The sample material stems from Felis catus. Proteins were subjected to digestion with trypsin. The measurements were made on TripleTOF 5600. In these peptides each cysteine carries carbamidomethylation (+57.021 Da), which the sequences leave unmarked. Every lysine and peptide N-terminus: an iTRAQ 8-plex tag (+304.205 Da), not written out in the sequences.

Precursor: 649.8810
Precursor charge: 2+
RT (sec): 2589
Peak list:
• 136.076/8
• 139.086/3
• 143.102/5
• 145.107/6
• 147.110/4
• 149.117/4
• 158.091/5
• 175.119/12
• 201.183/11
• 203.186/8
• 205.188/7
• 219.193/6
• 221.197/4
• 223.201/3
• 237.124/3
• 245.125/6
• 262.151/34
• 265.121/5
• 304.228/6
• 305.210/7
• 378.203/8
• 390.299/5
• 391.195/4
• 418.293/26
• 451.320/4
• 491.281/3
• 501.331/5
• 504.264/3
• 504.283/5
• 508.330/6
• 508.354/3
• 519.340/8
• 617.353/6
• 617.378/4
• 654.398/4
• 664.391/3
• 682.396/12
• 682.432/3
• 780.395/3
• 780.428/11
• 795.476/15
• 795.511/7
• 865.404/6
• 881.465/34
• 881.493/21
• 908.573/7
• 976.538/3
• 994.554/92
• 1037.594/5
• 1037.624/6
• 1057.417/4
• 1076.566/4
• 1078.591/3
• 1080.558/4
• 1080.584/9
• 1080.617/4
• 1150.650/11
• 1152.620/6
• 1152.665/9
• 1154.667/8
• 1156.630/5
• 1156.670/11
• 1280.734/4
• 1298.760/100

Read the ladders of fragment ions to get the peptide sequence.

From precursor m/z 649.8810 and charge 2+, the neutral mass comes to 1297.747 Da.

y ladder (C-terminus first), start = water + proton (19.018):
y1 175.119: +156.101 = R
y2 262.151: +87.032 = S
y3 391.195: +129.044 = E
y4 504.283: +113.088 = L/I
y5 617.353: +113.070 = L/I
y6 780.428: +163.075 = Y
y7 881.465: +101.037 = T
Intact peptide (MH+) less the final y ion: 417.29 = L/I with the terminal +304.21

The b series goes from the N-terminus, and its starting value is a proton (1.007):
b1 418.293: +417.286 = L/I with the terminal +304.21
b2 519.340: +101.047 = T
b3 682.396: +163.056 = Y
b5 908.573: +226.177 = possibly L/I + L/I
b6 1037.624: +129.051 = E
Last b ion to MH+ minus water: 243.12 = possibly G + W, or R + S (order not shown)

Peptide matched to the spectrum: LTYLLESR, computed mass 1297.755 Da. These steps cannot tell L from I.

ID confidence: 0.99
Interpreted peaks: 175.119 is y1, 262.151 is y2, 391.195 is y3, 504.283 is y4, 617.353 is y5, 780.428 is y6, 881.465 is y7, 418.293 is b1, 519.340 is b2, 682.396 is b3, 908.573 is b5, 1037.624 is b6, 158.091 is y1-NH3, 245.125 is y2-NH3, 501.331 is b2-H2O, 664.391 is b3-H2O, 390.299 is a1, 1298.760 is parent, 378.203 is int TYL, 136.076 is imm(Y), 305.210 is cleaved tag